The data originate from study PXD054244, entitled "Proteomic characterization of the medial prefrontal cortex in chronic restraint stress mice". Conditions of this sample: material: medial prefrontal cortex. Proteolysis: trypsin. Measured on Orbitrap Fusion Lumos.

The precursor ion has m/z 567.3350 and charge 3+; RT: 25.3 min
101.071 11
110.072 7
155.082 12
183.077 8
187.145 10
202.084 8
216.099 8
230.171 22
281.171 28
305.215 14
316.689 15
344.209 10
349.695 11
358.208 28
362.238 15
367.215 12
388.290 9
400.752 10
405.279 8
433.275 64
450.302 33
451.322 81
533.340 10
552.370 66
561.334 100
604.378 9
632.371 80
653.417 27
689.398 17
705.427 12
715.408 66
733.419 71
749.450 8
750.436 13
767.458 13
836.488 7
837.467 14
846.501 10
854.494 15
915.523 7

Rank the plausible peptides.
1. (tmtpro)-GAQATLSNTTK(tmtpro), probability 99%

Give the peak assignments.
451.322 y(1), 552.370 y(2), 653.417 y(3), 767.458 y(4), 854.494 y(5), 362.238 b(1), 433.275 b(2), 561.334 b(3), 632.371 b(4), 733.419 b(5), 846.501 b(6), 749.450 y(4)-H2O, 750.436 y(4)-NH3, 836.488 y(5)-H2O, 837.467 y(5)-NH3, 715.408 b(5)-H2O, 915.523 b(7)-H2O, 405.279 a(2), 533.340 a(3), 604.378 a(4), 705.427 a(5), 202.084 internal SN, 216.099 internal NT, 101.071 immonium Q, 305.215 whole tag

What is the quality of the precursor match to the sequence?
From the calculated m/z, 567.3327, an error of +4.1 ppm follows.

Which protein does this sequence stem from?
Protein flightless-1 homolog (Flii, Q9JJ28), residues 661 to 671.

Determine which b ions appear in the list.
b1, b2, b3, b4, b5 and b6.